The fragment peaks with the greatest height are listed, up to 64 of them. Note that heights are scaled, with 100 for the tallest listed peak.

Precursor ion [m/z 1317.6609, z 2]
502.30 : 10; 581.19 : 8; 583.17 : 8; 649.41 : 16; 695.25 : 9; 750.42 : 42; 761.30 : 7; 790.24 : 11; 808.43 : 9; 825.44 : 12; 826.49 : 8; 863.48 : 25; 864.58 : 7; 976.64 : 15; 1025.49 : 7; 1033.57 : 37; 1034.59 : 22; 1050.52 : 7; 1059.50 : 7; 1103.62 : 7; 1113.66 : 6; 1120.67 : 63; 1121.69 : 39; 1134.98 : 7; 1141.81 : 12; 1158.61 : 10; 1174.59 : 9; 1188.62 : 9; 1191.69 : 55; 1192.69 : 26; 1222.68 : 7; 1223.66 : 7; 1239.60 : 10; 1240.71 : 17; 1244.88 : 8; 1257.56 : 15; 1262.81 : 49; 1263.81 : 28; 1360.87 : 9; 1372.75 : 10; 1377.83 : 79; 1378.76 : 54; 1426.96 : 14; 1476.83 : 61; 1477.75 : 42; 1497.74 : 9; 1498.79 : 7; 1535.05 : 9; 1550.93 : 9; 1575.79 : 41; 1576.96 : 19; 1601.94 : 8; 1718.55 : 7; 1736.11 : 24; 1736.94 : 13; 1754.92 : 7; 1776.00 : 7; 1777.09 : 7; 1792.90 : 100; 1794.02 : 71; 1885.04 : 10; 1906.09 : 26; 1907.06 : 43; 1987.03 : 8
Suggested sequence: NNSNGLEIGC(+57.02)VVDAASGLLTFIANGK
Confidence in the match: confident, 99%
Alternatives: none close
Modifications: carbamidomethylation on C10
Chemical formula: C112H184N32O39S
Calculated monoisotopic mass: 2633.3119 Da
Error: -1.8 ppm
Intensity explained: 84%
Bonds covered: 15 of 25
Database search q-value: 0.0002
Observed mass: 2633.307 Da
Fragment ions:
- 502.30: y5
- 649.41: y6
- 750.42: y7
- 863.48: y8
- 976.64: y9
- 1033.57: y10
- 1120.67: y11
- 1191.69: y12
- 1262.81: y13
- 1377.83: y14
- 1476.83: y15
- 1575.79: y16
- 1736.11: y17
- 1792.90: y18
- 1906.09: y19
- 1059.50: b10
- 1158.61: b11
- 1257.56: b12
- 1372.75: b13
- 1885.04: b19
- 1103.62: y11-NH3
- 1174.59: y12-NH3
- 1776.00: y18-NH3
- 583.17: b6-NH3
- 825.44: b8-NH3
- 1239.60: b12-H2O
- 1240.71: b12-NH3
- 1497.74: b15-NH3
- 1754.92: b18-NH3
- 826.49: b8-NH3 13C
- 864.58: y8 13C
- 1034.59: y10 13C
- 1121.69: y11 13C
- 1192.69: y12 13C
- 1263.81: y13 13C
- 1378.76: y14 13C
- 1477.75: y15 13C
- 1498.79: b15-NH3 13C
- 1576.96: y16 13C
- 1736.94: y17 13C
- 1777.09: y18-NH3 13C
- 1794.02: y18 13C

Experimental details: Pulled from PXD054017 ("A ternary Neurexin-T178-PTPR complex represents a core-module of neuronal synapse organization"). The study covers Mus musculus and Rattus norvegicus. The sample: material: brain membrane fraction; treatment: affinity purification with anti-GBRG2; method: Orbitrap Elite, CID top10. Peptides were generated by digestion with trypsin. Fragments were measured at unit resolution, so match them within 0.5 m/z.